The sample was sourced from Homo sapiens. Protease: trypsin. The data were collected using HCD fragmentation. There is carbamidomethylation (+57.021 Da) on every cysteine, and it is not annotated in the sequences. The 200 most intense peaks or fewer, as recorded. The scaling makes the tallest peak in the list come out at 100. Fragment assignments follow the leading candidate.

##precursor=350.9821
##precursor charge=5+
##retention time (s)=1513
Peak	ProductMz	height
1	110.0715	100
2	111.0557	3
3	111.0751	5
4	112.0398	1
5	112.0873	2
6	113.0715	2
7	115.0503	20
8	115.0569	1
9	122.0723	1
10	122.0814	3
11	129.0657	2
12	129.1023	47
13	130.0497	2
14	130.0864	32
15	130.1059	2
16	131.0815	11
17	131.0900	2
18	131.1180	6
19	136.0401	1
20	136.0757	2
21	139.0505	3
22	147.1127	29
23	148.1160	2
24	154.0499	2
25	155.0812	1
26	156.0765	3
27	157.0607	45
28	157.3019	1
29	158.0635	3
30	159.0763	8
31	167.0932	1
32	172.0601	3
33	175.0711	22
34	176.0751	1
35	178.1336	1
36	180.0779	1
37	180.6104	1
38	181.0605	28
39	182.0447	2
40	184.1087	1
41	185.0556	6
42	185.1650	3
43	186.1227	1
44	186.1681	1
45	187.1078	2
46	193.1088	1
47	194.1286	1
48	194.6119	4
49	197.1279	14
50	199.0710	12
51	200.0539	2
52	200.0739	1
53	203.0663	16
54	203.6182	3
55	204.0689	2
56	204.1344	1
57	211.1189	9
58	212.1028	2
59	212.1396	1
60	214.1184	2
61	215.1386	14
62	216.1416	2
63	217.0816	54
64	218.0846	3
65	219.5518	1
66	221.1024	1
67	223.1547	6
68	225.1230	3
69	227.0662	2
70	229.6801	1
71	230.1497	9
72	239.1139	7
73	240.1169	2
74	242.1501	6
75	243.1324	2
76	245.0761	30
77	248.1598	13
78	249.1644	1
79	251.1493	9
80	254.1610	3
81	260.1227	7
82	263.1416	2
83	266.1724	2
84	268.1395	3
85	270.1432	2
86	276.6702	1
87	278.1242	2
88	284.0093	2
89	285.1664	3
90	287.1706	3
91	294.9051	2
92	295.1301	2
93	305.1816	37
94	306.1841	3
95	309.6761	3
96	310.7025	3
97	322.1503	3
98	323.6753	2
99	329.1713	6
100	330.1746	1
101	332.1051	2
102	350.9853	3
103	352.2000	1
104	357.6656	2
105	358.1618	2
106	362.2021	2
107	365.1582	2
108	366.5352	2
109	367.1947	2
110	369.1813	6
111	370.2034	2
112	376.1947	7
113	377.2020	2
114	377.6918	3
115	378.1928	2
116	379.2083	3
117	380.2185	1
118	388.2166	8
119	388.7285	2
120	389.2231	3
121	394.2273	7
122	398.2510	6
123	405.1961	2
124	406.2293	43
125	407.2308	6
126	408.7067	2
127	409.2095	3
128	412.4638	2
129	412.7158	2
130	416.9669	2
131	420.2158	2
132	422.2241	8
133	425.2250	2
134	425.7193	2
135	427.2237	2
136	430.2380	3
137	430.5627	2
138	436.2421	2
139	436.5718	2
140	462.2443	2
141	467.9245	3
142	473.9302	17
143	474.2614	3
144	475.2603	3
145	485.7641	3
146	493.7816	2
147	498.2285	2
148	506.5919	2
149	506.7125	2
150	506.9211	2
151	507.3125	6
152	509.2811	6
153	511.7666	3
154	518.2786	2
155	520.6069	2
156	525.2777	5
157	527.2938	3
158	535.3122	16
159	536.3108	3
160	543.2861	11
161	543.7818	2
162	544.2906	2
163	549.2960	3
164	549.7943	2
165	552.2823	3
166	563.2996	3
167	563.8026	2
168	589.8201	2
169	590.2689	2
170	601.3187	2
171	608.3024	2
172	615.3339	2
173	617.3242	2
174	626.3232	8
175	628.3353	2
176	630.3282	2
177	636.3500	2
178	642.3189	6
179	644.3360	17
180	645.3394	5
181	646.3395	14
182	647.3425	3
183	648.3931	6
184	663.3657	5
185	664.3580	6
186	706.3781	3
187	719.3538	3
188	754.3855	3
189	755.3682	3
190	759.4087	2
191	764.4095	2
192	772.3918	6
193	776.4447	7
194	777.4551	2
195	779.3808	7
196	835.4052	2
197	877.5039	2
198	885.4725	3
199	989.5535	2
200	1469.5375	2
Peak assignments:
147.1127: y1
248.1598: y2
305.1816: y3
406.2293: y4
203.6182: y4++
543.2861: y5
644.3360: y6
772.3918: y7
885.4725: y8
511.7666: y9++
589.8201: y10++
436.2421: y11+++
473.9302: y12+++
203.0663: b2
332.1051: b3
129.1023: y1-H2O
130.0864: y1-NH3
230.1497: y2-H2O
287.1706: y3-H2O
388.2166: y4-H2O
194.6119: y4-H2O++
525.2777: y5-H2O
263.1416: y5-H2O++
626.3232: y6-H2O
754.3855: y7-H2O
755.3682: y7-NH3
377.6918: y7-H2O++
185.0556: b2-H2O
175.0711: a2
131.0815: internal TG-CO
159.0763: internal TG
211.1189: internal TH-CO
215.1386: internal EL-CO
217.0816: internal DE-CO
221.1024: internal TH-H2O
223.1547: internal HL-CO
225.1230: internal EL-H2O
227.0662: internal DE-H2O
239.1139: internal TH
242.1501: internal LQ
243.1324: internal EL
245.0761: internal DE
251.1493: internal HL
260.1227: internal TGT
285.1664: internal QR
358.1618: internal DEL
379.2083: internal HLQ
398.2510: internal LQR
422.2241: internal QRH
527.2938: internal ELQR
535.3122: internal LQRH
110.0715: Imm-H
112.0873: Imm-R-NH3
111.0751: Imm-H iso1
130.1059: y1-H2O iso1
131.0900: y1-NH3 iso1
148.1160: y1 iso1
176.0751: a2 iso1
204.0689: b2 iso1
216.1416: internal EL-CO iso1
218.0846: internal DE-CO iso1
240.1169: internal TH iso1
249.1644: y2 iso1
306.1841: y3 iso1
378.1928: y7-H2O++ iso1
389.2231: y4-H2O iso1
407.2308: y4 iso1
474.2614: y12+++ iso1
536.3108: internal LQRH iso1
544.2906: y5 iso1
645.3394: y6 iso1
ID: SDELQRHLQTHTGTK (secure)
Mods: none
Molecular formula: C72H119N25O26
Matched intensity: 63%
Bonds covered: 13 of 14
Source protein: Transcription factor Sp6 (SP6, Q3SY56)
Species: Homo sapiens
Precursor neutral mass: 1749.874 Da
Order not fixed by the main ion series: S1-D2